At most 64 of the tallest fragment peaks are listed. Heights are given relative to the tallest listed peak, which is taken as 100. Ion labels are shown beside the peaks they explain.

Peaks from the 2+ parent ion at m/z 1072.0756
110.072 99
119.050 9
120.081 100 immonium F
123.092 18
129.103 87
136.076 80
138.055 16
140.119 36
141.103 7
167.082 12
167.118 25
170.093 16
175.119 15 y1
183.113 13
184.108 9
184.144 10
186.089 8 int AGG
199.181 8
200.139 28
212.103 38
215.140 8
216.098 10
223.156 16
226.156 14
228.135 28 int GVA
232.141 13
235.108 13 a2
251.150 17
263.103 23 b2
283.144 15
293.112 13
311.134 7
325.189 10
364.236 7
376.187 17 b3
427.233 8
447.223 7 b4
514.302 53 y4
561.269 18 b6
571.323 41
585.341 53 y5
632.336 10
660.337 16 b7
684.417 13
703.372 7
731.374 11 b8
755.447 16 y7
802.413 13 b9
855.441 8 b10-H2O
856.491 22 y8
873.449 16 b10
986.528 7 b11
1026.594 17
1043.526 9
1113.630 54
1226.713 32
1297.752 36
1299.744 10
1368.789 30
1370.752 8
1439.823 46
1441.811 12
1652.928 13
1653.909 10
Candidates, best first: {"DFLAGGVAAAISK(mal)TAVAPIER": 0.99}
Calculated mass: 2142.1321 Da | Intensity explained: 31% | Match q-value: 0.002 | Source protein: ADP/ATP translocase 2 (Slc25a5, P51881) | Species: Mus musculus | Precursor neutral mass: 2142.137 Da | Order not fixed by the main ion series: D1-F2, S12-K13, A15-V16, P18-E20

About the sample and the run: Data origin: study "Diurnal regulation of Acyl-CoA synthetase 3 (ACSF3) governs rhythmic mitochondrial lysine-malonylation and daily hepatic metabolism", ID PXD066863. The sample is from Mus musculus. The study asks how the mitochondrial enzyme ACSF3 drives daily rhythms of protein lysine malonylation and hepatic metabolism. Livers from control shRNA and Acsf3 knockdown mice were collected around the clock, spiked with a common heavy SILAC liver reference, and malonylated peptides were enriched and quantified. Peptides were generated by digestion with trypsin. The spectra come from Orbitrap Exploris 480, and fragmentation was by HCD.